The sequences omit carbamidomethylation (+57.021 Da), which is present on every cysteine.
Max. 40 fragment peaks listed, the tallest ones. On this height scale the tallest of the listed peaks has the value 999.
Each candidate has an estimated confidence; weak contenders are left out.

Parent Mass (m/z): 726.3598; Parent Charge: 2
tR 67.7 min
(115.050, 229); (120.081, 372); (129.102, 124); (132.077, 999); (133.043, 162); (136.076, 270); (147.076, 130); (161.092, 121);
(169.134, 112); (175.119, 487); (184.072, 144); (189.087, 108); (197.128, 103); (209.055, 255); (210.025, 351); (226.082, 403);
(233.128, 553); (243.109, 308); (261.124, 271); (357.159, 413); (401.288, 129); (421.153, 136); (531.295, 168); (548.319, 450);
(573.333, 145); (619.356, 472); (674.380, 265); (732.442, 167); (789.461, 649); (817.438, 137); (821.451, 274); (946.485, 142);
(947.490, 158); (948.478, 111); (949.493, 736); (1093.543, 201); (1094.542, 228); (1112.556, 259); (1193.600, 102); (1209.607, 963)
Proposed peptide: NQPYCGIAPYIR - secure
Formula: C65H98N18O18S; Calculated mass: 1450.7027 Da; Protein match: U1 small nuclear ribonucleoprotein 70 kDa (SNRNP70, P08621); Measured neutral mass: 1450.705 Da
Assigned peaks: 175.119 = y1; 548.319 = y4; 619.356 = y5; 732.442 = y6; 789.461 = y7; 949.493 = y8; 1112.556 = y9; 1209.607 = y10; 243.109 = b2; 531.295 = y4-NH3; 226.082 = b2-NH3; 233.128 = internal PY-CO; 261.124 = internal PY; 421.153 = internal PYC; 133.043 = immonium C(cam); 136.076 = immonium Y

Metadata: The origin of the sample is Homo sapiens. Fragmentation type: HCD.